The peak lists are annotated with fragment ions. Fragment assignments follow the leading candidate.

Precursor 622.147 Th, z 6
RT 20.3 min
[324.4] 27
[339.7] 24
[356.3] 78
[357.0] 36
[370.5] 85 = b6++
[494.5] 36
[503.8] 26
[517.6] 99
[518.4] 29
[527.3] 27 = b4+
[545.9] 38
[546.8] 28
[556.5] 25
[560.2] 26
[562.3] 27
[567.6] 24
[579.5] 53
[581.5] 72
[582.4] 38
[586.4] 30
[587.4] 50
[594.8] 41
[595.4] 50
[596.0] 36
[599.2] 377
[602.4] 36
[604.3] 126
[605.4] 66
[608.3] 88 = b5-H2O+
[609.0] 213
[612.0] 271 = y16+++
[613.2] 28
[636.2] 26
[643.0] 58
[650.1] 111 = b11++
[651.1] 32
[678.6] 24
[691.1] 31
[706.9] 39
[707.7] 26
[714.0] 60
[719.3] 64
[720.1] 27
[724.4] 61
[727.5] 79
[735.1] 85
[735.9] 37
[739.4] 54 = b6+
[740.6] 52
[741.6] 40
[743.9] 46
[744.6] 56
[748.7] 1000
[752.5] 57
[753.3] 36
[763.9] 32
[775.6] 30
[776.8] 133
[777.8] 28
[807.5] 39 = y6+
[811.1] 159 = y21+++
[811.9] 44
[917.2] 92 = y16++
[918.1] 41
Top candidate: HNM(ox)KVLPGMHHPIQMKPADSEKNNAVEDRKLF
Estimated confidence: 85%
Elemental formula: C161H259N49O47S3
Bonds covered: 5 of 31
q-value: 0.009
From protein: CUGBP Elav-like family member 1 (CELF1, Q92879)

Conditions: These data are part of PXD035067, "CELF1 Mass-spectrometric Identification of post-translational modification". Sample organism: Homo sapiens. The study asks how phosphorylation controls the stability of the RNA-binding protein CELF1 during epithelial-to-mesenchymal transition of breast epithelial cells. GFP-tagged CELF1 was expressed in MCF-10A cells treated with TGF-beta and the proteasome inhibitor MG-132, pulled down with GFP-trap, gel-purified and digested separately with trypsin or chymotrypsin to map post-translational modification sites. Experimental condition: strain: MCF-10A; material: cells, GFP-CELF1 immunoprecipitate gel band; genotype: overexpression of GFP-tagged wild-type CELF1; extract: chymotrypsin digest. Protease used: chymotrypsin. Precursors were fragmented using CID; instrument: Orbitrap Fusion Lumos. Fragment m/z values are accurate only to about 0.5.